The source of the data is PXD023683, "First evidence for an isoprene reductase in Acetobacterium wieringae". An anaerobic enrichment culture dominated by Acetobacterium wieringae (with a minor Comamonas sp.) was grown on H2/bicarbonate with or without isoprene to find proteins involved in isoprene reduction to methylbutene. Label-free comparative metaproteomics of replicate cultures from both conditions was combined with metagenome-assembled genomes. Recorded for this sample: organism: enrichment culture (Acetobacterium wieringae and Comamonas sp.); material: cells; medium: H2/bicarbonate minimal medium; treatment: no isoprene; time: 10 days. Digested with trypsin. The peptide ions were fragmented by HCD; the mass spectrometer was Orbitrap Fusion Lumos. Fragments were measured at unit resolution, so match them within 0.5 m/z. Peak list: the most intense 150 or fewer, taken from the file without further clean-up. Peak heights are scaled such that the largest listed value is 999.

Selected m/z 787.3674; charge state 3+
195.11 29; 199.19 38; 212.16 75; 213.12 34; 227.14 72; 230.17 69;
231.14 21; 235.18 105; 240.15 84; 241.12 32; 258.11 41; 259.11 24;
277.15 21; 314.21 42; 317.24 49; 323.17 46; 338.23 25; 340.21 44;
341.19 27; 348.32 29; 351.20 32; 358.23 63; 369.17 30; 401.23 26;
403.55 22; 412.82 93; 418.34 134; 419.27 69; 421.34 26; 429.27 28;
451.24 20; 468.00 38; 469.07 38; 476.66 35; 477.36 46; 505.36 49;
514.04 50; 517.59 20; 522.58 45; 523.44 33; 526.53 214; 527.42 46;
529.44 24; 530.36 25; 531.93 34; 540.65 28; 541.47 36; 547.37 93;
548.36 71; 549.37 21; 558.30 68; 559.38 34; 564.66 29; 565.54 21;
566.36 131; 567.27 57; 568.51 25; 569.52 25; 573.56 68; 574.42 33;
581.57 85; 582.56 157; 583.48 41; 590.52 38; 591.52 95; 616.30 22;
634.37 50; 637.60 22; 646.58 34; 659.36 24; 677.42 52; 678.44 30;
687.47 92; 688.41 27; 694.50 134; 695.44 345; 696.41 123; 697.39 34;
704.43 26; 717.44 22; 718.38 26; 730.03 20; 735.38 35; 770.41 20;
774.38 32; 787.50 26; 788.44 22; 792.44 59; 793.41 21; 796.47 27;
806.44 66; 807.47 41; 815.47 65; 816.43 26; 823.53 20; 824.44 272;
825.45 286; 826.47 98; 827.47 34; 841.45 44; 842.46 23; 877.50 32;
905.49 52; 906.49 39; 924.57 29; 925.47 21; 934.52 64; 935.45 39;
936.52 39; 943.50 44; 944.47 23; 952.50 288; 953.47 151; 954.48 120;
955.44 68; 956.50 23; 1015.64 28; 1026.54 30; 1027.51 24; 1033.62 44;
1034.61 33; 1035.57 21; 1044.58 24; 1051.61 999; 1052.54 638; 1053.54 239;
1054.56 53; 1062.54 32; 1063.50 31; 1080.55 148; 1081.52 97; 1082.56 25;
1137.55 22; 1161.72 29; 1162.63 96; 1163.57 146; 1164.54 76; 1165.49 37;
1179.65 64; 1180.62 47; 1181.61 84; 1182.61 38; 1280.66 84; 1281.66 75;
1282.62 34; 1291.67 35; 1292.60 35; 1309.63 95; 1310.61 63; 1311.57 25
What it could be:
1. HPPSFEEQQTQPEMFETGIK (confident)
PTMs: none
Formula: C104H154N26O35S
Share of listed intensity explained: 59%
Bonds covered: 14 of 19
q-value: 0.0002
Ion assignments: y3 at 317.24, y4 at 418.34, y5 at 547.37, y6 at 694.50, y7 at 825.45, y8 at 954.48, y9 at 1051.61, y9^2 at 526.53, y10 at 1179.65, y11 at 1280.66, b2 at 235.18, b5 at 566.36, b6 at 695.44, b7 at 824.44, b7^2 at 412.82, b8 at 952.50, b9 at 1080.55, b10 at 1181.61, b10^2 at 591.52, b11 at 1309.63, y8-18 at 936.52, y10-17 at 1162.63, y10-18^2 at 581.57, b7-18 at 806.44, b8-18 at 934.52, b9-18 at 1062.54, b10-18 at 1163.57, b10-18^2 at 582.56, b5+i at 567.27, b6+i at 696.41, y7+i at 826.47, b8+i at 953.47, y8+i at 955.44, y9+i at 1052.54, b9+i at 1081.52, y10+i at 1180.62, b10+i at 1182.61, y11+i at 1281.66, b11+i at 1310.61